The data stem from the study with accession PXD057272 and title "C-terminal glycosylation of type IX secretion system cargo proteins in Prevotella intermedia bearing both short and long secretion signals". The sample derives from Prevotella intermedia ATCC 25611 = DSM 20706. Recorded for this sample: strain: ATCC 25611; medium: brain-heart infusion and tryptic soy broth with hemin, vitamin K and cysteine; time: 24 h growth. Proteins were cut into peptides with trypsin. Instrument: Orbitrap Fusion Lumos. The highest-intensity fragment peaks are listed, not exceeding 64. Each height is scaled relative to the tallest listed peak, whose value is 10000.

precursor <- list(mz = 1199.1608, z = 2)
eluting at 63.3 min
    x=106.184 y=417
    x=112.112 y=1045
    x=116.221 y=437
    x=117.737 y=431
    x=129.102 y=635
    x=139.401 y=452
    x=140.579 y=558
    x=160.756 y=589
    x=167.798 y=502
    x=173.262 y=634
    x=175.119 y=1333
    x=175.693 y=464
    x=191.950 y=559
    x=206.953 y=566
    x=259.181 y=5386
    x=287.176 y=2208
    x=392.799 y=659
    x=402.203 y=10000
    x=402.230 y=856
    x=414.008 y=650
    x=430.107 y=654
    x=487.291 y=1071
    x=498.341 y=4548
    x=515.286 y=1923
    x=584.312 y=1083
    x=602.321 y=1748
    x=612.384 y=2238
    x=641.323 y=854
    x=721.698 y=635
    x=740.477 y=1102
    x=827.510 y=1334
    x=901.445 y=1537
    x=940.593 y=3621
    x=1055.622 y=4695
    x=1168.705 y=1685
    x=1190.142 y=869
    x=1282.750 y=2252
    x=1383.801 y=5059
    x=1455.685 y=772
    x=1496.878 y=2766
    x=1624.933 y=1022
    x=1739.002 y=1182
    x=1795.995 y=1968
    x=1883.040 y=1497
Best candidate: (+26)-FLDLSGNQLTNIDLSKNPLLR
P(correct): 0.85
Could also be: another sequence or form [0.15]
Explained intensity: 85%; Bonds covered: 17 of 20; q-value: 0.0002
Interpreted peaks:
ion	m/z
y1	175.119
a2	259.181
b2	287.176
b3	402.203
a4	487.291
y4	498.341
b4	515.286
b5-H2O	584.312
b5	602.321
y5	612.384
b6-H2O	641.323
y6	740.477
y7	827.510
b8	901.445
y8	940.593
y9	1055.622
y10	1168.705
parent-H2O^2+	1190.142
y11	1282.750
y12	1383.801
y13	1496.878
y14	1624.933
y15	1739.002
y16	1795.995
y17	1883.040